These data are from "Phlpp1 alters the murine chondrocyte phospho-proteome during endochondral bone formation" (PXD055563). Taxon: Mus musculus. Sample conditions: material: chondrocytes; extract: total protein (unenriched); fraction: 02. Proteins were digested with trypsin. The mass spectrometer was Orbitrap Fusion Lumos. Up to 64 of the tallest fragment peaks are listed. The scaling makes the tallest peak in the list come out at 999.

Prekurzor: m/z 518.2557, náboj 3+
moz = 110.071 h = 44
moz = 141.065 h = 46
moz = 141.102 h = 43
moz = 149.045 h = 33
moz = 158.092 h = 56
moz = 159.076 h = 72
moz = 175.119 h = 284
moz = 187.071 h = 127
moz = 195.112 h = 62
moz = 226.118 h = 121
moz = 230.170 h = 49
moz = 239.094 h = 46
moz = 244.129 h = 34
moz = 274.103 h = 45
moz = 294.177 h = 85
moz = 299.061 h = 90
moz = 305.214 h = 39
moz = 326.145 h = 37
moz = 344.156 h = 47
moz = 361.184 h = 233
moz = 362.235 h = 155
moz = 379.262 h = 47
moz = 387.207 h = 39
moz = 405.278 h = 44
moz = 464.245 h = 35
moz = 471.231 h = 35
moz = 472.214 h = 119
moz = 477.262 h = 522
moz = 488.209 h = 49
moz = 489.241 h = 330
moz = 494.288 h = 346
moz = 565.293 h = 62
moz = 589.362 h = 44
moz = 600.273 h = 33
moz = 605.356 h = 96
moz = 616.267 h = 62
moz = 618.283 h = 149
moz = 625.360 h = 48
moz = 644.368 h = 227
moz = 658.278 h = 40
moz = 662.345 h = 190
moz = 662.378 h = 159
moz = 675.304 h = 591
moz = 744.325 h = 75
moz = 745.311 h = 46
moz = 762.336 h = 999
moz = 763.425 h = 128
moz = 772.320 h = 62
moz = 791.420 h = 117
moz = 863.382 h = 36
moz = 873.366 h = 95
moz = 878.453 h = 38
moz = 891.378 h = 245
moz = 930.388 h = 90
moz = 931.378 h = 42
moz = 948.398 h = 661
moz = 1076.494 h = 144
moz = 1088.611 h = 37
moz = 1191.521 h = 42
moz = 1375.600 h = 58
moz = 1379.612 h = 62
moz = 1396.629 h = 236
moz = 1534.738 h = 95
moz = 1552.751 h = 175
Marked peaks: {"762.336": "y7", "948.398": "y9", "675.304": "y6", "489.241": "y4", "175.119": "y1", "891.378": "y8", "361.184": "y3", "644.368": "b4-H2O", "1552.751": "parent", "662.378": "b4", "618.283": "y5", "763.425": "a5", "187.071": "internal-GE", "472.214": "y4-NH3", "791.420": "b5", "605.356": "b3", "873.366": "y8-H2O", "930.388": "y9-H2O", "294.177": "b3-H2O 2+", "744.325": "y7-H2O", "159.076": "internal-GE-CO", "158.092": "y1-NH3", "344.156": "y3-NH3", "745.311": "y7-NH3", "274.103": "internal-GES", "931.378": "y9-NH3", "658.278": "y6-NH3", "387.207": "b5-H2O 2+", "305.214": "tag ion", "878.453": "b6", "471.231": "y4-H2O", "600.273": "y5-H2O"}
Assignment: GDK(tmtpro)GESGEQGER (prob. 99%)
Modifications: a TMTpro tag on K3; Formula: C55[13C]7H102N18[15N]2O26; Calculated monoisotopic mass: 1551.7450 Da; Intensity explained: 65%; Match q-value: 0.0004; Protein: Collagen alpha-1(II) chain (Col2a1, P28481); Position in protein: 1116-1127; Organism: Mus musculus; Neutral mass: 1551.745 Da; Order taken from the database: G1-K3, G10-E11